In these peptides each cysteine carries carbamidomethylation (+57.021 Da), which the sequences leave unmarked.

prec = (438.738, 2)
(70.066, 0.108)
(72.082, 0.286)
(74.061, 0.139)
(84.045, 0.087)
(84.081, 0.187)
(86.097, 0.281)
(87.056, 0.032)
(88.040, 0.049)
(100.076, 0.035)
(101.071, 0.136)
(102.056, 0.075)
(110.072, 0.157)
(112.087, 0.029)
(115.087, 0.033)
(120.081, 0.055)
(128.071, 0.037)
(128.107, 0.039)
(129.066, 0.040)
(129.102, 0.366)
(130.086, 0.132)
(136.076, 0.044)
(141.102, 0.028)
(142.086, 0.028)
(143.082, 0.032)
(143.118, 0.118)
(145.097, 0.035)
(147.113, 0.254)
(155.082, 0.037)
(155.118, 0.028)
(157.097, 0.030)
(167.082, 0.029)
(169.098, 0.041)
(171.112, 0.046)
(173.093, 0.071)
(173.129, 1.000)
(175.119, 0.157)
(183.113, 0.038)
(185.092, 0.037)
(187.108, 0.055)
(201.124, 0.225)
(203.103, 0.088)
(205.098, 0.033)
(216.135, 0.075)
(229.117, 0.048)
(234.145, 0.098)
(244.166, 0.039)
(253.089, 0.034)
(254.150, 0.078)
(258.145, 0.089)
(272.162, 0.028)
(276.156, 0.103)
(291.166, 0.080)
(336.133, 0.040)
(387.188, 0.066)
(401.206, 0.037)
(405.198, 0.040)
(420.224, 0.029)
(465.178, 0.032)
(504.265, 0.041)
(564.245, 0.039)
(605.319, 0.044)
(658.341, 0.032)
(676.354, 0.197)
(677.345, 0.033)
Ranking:
1. TVATVEEK | high, 99%
Chemical formula: C37H65N9O15
Calculated monoisotopic mass: 875.4600 Da
Explained intensity: 65%
Bond coverage: 6 of 7
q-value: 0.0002
Observed mass: 875.461 Da
Labelled peaks: 147.11 [y1], 276.16 [y2], 405.20 [y3], 504.27 [y4], 605.32 [y5], 676.35 [y6], 201.12 [b2], 272.16 [b3], 129.10 [y1-H2O], 130.09 [y1-NH3], 258.15 [y2-H2O], 387.19 [y3-H2O], 658.34 [y6-H2O], 183.11 [b2-H2O], 254.15 [b3-H2O], 74.06 [a1], 173.13 [a2], 244.17 [a3], 143.12 [internal VA-CO], 145.10 [internal AT-CO], 155.08 [internal AT-H2O], 171.11 [internal VA], 173.09 [internal AT], 229.12 [internal VE], 401.21 [internal ATVE], 72.08 [V immonium], 84.05 [E-H2O immonium], 84.08 [K-NH3 immonium], 102.06 [E immonium]

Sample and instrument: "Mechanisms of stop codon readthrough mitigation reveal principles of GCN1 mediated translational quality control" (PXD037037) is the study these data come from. Species in the dataset: Caenorhabditis elegans and Homo sapiens. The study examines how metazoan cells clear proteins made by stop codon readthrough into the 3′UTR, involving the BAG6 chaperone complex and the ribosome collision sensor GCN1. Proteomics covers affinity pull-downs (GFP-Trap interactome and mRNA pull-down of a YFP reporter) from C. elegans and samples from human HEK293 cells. Enzymatic digestion was performed using trypsin. Acquisition: HCD on Q Exactive HF.